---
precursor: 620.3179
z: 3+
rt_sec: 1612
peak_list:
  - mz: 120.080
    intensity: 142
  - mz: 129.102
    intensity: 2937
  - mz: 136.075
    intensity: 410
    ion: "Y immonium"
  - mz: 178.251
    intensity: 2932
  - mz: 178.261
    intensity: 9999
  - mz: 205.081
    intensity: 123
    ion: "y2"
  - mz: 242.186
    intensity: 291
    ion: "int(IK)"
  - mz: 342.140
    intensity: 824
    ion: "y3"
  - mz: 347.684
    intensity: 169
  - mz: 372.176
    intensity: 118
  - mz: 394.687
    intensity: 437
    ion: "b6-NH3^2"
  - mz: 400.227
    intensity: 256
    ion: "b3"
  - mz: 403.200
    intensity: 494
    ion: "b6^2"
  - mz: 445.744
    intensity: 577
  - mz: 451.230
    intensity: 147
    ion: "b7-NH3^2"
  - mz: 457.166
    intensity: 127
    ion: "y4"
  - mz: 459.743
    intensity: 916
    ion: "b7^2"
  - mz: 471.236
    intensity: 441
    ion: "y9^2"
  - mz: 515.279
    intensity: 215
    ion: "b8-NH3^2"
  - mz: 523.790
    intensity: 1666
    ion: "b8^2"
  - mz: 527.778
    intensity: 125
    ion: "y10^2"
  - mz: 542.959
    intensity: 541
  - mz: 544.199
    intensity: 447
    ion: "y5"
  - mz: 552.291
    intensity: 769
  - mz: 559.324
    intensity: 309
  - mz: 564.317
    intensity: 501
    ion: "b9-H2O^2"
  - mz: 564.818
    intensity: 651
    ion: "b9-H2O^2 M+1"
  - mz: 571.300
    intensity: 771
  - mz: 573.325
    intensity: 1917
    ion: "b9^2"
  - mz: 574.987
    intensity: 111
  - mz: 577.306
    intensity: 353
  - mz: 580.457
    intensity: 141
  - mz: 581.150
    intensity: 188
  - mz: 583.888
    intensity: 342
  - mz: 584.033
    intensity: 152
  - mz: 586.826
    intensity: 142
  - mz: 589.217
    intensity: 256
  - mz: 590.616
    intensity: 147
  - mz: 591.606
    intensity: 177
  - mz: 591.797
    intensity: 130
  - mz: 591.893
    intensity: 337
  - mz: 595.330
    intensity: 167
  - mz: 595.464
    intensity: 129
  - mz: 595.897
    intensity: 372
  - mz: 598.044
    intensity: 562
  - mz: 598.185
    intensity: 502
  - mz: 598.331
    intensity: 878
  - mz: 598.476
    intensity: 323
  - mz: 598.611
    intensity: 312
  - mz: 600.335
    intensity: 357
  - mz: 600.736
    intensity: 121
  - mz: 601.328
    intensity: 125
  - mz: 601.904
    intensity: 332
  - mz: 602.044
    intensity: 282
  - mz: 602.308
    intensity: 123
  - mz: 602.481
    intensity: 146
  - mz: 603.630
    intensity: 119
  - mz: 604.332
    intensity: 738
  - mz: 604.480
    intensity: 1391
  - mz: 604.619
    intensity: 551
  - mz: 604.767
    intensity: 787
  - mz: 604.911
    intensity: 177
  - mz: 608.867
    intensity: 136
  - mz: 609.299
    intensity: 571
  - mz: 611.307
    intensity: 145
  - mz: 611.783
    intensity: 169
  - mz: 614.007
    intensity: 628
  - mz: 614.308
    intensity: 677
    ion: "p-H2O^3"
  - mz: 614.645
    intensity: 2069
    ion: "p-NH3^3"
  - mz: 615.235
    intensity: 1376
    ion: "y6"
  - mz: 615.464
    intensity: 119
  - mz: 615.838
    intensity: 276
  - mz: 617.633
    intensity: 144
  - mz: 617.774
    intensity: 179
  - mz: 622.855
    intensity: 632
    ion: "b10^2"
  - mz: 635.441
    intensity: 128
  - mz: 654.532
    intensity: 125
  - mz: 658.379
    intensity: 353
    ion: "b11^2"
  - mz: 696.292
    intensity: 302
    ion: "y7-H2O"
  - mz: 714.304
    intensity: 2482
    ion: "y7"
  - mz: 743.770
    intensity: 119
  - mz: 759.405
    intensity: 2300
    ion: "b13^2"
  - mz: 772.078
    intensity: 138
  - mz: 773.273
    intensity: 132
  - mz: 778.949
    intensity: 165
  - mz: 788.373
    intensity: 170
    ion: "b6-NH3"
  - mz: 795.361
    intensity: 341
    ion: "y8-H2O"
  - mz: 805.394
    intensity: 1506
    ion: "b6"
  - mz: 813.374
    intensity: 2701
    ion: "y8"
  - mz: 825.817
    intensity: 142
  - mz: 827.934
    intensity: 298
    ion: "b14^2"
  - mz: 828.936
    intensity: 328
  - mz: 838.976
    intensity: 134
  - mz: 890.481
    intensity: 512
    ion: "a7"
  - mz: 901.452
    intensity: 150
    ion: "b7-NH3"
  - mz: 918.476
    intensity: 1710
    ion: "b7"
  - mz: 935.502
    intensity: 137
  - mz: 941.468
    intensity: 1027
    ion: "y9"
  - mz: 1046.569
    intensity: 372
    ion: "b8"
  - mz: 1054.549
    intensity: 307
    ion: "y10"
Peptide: KRDNYQIKVVASDHGE
Confidence in the match: 99%
Modifications: none
Calculated mass: 1857.9333 Da
Mass error: -0.8 ppm
Bond coverage: 10 of 15
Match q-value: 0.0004
Protein: Protocadherin Fat 1 (FAT1, Q14517)
Position in protein: 2879-2894
Species: Homo sapiens
Neutral mass: 1857.932 Da
Order not fixed by the main ion series: K1-D3, N4-Q6, G15-E16

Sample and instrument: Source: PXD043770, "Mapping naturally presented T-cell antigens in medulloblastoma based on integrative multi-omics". Sample species: Homo sapiens. The peptides under study were measured in the absence of a protease digestion step. Data were collected with HCD fragmentation on Orbitrap Fusion Lumos.